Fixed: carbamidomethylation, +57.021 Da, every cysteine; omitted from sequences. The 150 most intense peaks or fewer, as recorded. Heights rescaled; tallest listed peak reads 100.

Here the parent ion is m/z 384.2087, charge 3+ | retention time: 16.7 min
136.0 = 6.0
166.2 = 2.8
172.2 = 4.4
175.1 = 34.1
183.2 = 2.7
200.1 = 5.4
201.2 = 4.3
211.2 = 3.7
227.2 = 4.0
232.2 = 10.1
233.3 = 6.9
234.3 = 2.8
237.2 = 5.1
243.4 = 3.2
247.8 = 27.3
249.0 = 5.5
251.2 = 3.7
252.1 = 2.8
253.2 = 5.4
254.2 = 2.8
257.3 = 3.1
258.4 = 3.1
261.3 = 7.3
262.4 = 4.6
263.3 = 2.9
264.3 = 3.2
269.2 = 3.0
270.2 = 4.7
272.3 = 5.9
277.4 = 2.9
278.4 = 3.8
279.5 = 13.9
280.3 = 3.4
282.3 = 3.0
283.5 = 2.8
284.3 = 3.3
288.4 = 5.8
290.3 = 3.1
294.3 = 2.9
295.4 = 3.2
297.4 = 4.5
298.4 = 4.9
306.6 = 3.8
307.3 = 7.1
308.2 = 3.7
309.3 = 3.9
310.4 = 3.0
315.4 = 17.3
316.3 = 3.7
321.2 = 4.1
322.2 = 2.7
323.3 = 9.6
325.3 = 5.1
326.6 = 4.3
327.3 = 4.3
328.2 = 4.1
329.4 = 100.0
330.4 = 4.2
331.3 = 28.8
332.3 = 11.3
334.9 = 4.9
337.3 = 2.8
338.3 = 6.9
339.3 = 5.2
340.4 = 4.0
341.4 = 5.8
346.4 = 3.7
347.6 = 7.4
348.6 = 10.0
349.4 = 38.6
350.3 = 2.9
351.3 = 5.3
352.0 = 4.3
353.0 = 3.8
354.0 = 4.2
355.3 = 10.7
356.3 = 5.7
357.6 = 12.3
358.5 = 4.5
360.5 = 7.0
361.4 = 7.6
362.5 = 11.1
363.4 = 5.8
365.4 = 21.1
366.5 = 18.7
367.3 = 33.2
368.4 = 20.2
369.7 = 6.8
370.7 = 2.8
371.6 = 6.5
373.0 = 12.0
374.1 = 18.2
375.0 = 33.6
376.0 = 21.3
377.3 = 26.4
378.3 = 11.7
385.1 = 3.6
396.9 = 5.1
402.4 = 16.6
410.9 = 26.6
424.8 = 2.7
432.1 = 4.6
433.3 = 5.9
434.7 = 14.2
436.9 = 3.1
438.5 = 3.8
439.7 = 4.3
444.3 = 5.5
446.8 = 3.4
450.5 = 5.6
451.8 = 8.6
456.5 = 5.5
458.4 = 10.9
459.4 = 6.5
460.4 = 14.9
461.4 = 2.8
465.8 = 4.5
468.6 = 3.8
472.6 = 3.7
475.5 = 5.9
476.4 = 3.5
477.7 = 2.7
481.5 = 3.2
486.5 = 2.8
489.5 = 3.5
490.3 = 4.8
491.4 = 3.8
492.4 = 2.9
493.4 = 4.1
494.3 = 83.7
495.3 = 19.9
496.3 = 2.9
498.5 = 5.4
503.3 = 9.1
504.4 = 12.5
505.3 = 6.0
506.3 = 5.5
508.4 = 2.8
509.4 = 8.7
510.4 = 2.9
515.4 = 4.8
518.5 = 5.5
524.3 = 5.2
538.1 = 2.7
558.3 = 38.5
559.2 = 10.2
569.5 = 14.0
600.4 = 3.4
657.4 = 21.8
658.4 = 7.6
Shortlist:
  RTWNVYVGR, probability 98%
Molecular formula: C52H79N17O13 | Theoretical neutral mass: 1149.6043 Da | Precursor error: -0.0 ppm | Explained intensity: 32% | Bonds covered: 5 of 8 | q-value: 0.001 | Precursor neutral mass: 1149.604 Da
Ions assigned:
ion	m/z
y_1	175.1
y_2	232.2
y_3	331.3
y_4	494.3
y_4++	247.8
b_4	558.3
b_5	657.4
b_5++	329.4
b_6++	410.9
b_7++	460.4
y_4 isotope	495.3
b_4 isotope	559.2
b_5 isotope	658.4

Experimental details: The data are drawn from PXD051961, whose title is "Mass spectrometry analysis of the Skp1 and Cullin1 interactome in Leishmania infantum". Biological source: Leishmania infantum. Digestion enzyme: trypsin. Instrument used: LTQ Orbitrap Velos. Fragmentation used: CID. MS2 resolution: low (0.5 m/z tolerance).